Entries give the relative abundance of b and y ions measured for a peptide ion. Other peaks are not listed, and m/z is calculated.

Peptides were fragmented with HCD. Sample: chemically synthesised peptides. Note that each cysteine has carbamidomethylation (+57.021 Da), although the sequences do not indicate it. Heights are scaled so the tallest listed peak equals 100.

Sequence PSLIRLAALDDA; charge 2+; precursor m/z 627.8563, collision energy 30
-----
> "185.092","53" = b2
> "205.082","58" = y2
> "298.176","23" = b3
> "320.109","28" = y3
> "376.245","25" = b7(2+)
> "411.763","50" = b8(2+)
> "433.193","17" = y4
> "468.305","17" = b9(2+)
> "504.230","11" = y5
> "525.819","62" = b10(2+)
> "567.361","24" = b5
> "583.332","100" = b11(2+)
> "680.445","15" = b6
> "751.482","58" = b7
> "822.520","83" = b8
> "844.452","17" = y8
> "935.604","64" = b9
> "957.536","27" = y9
> "1050.631","57" = b10
> "1070.620","32" = y10
> "1157.652","45" = y11
-----

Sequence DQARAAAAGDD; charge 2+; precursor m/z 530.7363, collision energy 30
-----
> "134.045","42" = y1
> "244.093","55" = b2
> "249.072","57" = y2
> "306.093","25" = y3
> "307.156","3" = b6(2+)
> "315.130","16" = b3
> "342.675","20" = b7(2+)
> "377.130","18" = y4
> "378.193","9" = b8(2+)
> "406.704","4" = b9(2+)
> "448.167","9" = y5
> "464.218","11" = b10(2+)
> "471.231","7" = b4
> "542.268","4" = b5
> "613.305","43" = b6
> "684.342","100" = b7
> "746.343","7" = y8
> "755.379","74" = b8
> "812.401","58" = b9
> "817.380","24" = y9
> "927.428","28" = b10
-----

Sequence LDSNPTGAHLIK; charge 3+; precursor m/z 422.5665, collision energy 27
-----
> "147.113","15" = y1
> "229.118","36" = b2
> "255.674","2" = y4(2+)
> "260.197","9" = y2
> "316.150","3" = b3
> "319.703","3" = y6(2+)
> "370.227","3" = y7(2+)
> "373.281","6" = y3
> "418.753","100" = y8(2+)
> "430.193","5" = b4
> "475.775","7" = y9(2+)
> "510.340","7" = y4
> "519.291","4" = y10(2+)
> "560.293","1" = b11(2+)
> "576.804","8" = y11(2+)
> "581.377","4" = y5
> "638.398","41" = y6
> "739.446","27" = y7
> "836.499","62" = y8
> "893.411","2" = b9
> "950.542","2" = y9
> "1006.495","2" = b10
-----